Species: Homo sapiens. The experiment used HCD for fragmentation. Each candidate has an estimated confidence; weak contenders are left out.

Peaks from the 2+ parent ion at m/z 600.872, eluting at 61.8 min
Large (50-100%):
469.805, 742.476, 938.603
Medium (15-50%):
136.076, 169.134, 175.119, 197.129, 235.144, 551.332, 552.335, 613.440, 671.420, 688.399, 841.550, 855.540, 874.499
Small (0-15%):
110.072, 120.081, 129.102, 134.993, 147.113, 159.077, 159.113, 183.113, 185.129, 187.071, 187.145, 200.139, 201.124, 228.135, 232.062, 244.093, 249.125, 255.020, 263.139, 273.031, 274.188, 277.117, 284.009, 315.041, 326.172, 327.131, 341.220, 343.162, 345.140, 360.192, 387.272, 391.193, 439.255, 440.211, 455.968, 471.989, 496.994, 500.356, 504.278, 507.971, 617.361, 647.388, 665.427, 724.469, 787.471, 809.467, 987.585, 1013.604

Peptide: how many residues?
10 residues long.

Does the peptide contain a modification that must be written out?
No modification to report.

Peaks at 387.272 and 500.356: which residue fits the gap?
The interval measures 113.084 and matches leucine or isoleucine (L/I), residue mass 113.084.

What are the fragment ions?
175.119  y1
274.188  y2
387.272  y3
500.356  y4
613.440  y5
742.476  y6
841.550  y7
938.603  y8
469.805  y8²⁺
551.332  y9²⁺
263.139  b2
360.192  b3
724.469  y6-H2O
235.144  a2
169.134  internal PV-CO
197.129  internal PV
326.172  internal PVE
439.255  internal PVEL
552.335  internal PVELL
665.427  internal PVELLL
136.076  immonium Y

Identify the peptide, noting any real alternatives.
{"VYPVELLLVR": 0.99}

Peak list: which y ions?
y1, y2, y3, y4, y5, y6, y7, y8 and y9.

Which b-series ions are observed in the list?
b2 and b3.

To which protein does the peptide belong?
Ubiquitin carboxyl-terminal hydrolase 11 (USP11, P51784), residues 194 to 203.

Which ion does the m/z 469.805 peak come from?
That's y8²⁺ at m/z 469.805, in other words the last 8 residues (PVELLLVR), charge 2+.